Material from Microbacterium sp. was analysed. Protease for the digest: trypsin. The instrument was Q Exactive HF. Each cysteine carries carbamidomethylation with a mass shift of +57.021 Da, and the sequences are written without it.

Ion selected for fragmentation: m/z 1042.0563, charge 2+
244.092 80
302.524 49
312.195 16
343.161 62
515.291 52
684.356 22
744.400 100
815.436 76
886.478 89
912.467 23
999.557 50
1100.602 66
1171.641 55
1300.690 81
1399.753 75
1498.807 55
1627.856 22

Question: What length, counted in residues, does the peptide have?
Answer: 22 residues.

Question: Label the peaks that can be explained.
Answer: 343.161 = b4+; 515.291 = y5+; 684.356 = b7+; 744.400 = y8+; 815.436 = y9+; 886.478 = y10+; 912.467 = b9+; 999.557 = y11+; 1100.602 = y12+; 1171.641 = y13+; 1300.690 = y14+; 1399.753 = y15+; 1627.856 = y17+

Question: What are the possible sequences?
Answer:
1. N(+0.98)GGLLEVVEATIAAGATPATAR (90%)